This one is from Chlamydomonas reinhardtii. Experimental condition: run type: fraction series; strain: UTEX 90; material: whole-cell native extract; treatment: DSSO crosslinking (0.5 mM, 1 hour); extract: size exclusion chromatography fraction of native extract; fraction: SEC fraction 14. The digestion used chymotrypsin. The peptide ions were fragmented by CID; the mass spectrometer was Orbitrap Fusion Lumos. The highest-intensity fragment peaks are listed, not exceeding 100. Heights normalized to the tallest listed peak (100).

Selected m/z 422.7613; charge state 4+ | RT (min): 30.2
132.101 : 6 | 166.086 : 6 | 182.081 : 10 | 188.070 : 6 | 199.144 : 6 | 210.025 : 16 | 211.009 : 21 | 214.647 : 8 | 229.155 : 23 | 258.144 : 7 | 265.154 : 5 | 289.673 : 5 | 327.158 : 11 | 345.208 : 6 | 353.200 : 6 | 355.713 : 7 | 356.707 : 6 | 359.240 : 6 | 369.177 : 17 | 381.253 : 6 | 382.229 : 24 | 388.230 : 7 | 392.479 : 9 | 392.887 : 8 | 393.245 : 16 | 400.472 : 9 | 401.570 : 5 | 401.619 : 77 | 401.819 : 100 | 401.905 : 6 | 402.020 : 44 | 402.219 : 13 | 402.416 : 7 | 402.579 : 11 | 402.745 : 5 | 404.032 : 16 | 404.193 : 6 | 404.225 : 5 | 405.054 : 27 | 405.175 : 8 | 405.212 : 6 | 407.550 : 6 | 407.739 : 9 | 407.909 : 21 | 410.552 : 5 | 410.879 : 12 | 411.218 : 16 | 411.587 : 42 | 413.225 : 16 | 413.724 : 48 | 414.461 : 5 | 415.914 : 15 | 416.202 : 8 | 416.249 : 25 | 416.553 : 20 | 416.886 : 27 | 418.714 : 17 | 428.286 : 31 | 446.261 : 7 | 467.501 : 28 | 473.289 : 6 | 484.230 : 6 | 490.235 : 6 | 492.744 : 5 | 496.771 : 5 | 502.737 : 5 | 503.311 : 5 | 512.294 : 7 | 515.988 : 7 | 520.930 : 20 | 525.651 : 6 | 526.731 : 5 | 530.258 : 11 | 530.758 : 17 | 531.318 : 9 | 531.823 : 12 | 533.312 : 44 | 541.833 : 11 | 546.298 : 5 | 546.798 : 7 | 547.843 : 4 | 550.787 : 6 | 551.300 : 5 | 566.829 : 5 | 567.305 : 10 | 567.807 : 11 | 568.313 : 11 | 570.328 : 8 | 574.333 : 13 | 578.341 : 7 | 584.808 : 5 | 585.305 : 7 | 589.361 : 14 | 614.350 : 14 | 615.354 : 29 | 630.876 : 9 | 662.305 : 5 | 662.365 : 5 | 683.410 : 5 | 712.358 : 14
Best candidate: AAKVEAIAKAHGIPAKL
Posterior probability: 0.90
Modified residues: none; Molecular formula: C77H134N22O20; Calculated monoisotopic mass: 1687.0145 Da; Precursor mass error: +1.0 ppm; Intensity explained: 7%; Bonds covered: 7 of 16; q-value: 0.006; Residues whose order the peaks leave open: V4-A6, A8-G12, P14-K16
Peak annotations: y4 428.29, b12^2+ 574.33, b13^2+ 630.88, b6 570.33, y4^2+ 214.65, y15^3+ 515.99, y14^3+ 473.29, y1 132.10, y10^2+ 503.31, b7 683.41